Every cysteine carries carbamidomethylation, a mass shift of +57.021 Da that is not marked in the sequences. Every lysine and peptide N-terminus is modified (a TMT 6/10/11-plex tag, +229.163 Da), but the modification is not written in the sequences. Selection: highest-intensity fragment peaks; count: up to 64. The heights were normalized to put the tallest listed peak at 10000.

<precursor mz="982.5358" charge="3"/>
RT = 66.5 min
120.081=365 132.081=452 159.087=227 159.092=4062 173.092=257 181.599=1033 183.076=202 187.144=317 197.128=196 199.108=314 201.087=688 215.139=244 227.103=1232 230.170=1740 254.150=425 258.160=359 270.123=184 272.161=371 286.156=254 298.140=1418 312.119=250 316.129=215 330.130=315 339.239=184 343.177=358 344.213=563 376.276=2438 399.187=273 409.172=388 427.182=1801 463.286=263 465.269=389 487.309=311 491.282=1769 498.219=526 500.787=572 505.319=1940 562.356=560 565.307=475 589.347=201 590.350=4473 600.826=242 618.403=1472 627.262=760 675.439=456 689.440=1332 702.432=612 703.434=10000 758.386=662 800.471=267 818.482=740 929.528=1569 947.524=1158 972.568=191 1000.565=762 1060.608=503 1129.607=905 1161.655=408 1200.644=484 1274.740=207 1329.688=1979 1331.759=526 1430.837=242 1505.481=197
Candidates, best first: {"NFVIPEAEAEWVGLTLEEALEK": "99%"}
Modified residues: only the fixed ones | Theoretical neutral mass: 2944.5839 Da | Bonds covered: 20 of 21 | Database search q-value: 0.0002 | Species: Rattus norvegicus | Order taken from the database: P5-E6
Assigned peaks: 703.434 -> b4, 590.350 -> b3, 159.092 -> immonium W, 376.276 -> y1, 1329.688 -> b10, 505.319 -> y2, 427.182 -> internal PEAE, 491.282 -> b2, 230.170 -> tag ion, 929.528 -> b6, 618.403 -> y3, 298.140 -> internal PEA, 689.440 -> y4, 227.103 -> internal PE, 947.524 -> y6, 1129.607 -> b8, 1000.565 -> b7, 627.262 -> internal PEAEAE, 818.482 -> y5, 201.087 -> internal EA, 344.213 -> b1, 562.356 -> a3, 498.219 -> internal PEAEA, 1331.759 -> y10, 1060.608 -> y7, 1200.644 -> b9, 675.439 -> a4, 254.150 -> internal GLT-H2O, 1161.655 -> y8, 272.161 -> internal GLT, 120.081 -> immonium F, 258.160 -> internal WV-CO, 343.177 -> internal WVG, 187.144 -> internal LT-CO, 330.130 -> internal EAE, 199.108 -> internal PE-CO, 487.309 -> y2-H2O, 800.471 -> y5-H2O, 463.286 -> a2, 173.092 -> internal EA-CO, 286.156 -> internal WV, 312.119 -> internal EAE-H2O, 215.139 -> internal LT, 1430.837 -> y11, 316.129 -> internal EW, 1274.740 -> y9, 183.076 -> internal EA-H2O, 197.128 -> internal LT-H2O, 972.568 -> a7

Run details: The sample was sourced from Rattus norvegicus. Sample conditions: material: whole brain. Proteolysis: trypsin. The instrument in this experiment was Orbitrap Fusion; ions were fragmented by HCD.